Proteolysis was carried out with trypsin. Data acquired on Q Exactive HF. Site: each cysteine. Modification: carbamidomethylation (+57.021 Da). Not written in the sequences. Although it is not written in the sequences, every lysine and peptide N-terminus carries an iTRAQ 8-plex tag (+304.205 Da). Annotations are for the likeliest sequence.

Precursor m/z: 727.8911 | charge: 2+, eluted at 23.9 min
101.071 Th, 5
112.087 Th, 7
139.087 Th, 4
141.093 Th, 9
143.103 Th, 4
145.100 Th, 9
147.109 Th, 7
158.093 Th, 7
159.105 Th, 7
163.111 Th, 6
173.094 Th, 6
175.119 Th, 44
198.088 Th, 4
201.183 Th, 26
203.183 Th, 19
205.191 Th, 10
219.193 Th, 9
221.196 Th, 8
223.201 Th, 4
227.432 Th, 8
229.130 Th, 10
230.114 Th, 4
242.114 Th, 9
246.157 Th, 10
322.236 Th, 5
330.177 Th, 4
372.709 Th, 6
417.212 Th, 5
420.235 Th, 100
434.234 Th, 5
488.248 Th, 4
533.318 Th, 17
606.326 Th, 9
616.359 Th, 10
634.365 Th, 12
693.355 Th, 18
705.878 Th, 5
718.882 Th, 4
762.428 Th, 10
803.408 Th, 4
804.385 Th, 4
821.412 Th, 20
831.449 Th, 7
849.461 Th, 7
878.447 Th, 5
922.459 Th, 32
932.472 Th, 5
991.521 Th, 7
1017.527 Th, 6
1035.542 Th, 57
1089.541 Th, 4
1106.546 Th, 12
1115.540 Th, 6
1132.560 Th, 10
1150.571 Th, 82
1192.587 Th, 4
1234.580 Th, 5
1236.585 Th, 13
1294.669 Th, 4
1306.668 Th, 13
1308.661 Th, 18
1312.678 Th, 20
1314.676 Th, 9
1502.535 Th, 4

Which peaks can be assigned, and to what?
- y1, 175.119
- y2, 246.157
- y4, 434.234
- y6, 606.326
- y7, 693.355
- y8, 821.412
- y9, 922.459
- y10, 1035.542
- b1, 420.235
- b2, 533.318
- b3, 634.365
- b4, 762.428
- b5, 849.461
- y1-NH3, 158.093
- y2-NH3, 229.130
- y3-NH3, 330.177
- y4-NH3, 417.212
- y5-NH3, 488.248
- y8-H2O, 803.408
- y8-NH3, 804.385
- y10-H2O, 1017.527
- b3-H2O, 616.359
- b5-H2O, 831.449
- b9-NH3, 1192.587
- prec-H2O 2+, 718.882
- internal TQ, 230.114
- imm(Q), 101.071
- imm(R-NH3), 112.087

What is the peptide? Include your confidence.
DLTQSTASTAR
How sure: 99%
Alternatives: none

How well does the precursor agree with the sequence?
By calculation the m/z is 727.8912, which means an error of -0.2 ppm.

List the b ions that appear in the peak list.
b1, b2, b3, b4 and b5.

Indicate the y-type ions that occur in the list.
y1, y2, y4, y6, y7, y8, y9 and y10.